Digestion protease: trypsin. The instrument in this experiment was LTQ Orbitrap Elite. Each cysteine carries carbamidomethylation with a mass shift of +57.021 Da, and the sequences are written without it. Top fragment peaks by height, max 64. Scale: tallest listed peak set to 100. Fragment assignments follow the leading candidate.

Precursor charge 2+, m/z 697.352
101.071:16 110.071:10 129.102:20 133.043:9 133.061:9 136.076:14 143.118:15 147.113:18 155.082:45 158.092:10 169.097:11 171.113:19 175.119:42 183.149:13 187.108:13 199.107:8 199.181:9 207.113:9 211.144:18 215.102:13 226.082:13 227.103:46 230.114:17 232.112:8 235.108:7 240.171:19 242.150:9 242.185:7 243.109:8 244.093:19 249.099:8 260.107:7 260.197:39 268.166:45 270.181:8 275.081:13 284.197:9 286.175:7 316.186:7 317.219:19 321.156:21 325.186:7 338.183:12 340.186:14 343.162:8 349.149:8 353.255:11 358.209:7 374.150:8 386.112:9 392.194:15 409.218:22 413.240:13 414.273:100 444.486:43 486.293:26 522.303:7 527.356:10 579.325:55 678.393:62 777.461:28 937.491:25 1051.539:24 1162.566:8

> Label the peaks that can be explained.
| m/z | ion |
|---|---|
| 101.071 | imm. Q |
| 133.043 | imm. C(cam) |
| 136.076 | imm. Y |
| 158.092 | y1-NH3 |
| 175.119 | y1 |
| 187.108 | a2 |
| 215.102 | b2 |
| 242.150 | internal GLA |
| 270.181 | internal VGL |
| 321.156 | y2-NH3 |
| 338.183 | y2 |
| 343.162 | b3 |
| 374.150 | internal NCV |
| 392.194 | y3-NH3 |
| 409.218 | y3 |
| 522.303 | y4 |
| 579.325 | y5 |
| 678.393 | y6 |
| 777.461 | y7 |
| 937.491 | y8 |
| 1051.539 | y9 |
| 1162.566 | y10-NH3 |

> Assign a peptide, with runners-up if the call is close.
VDQNCVVGLAYR
P(correct): 0.99
Not ruled out: -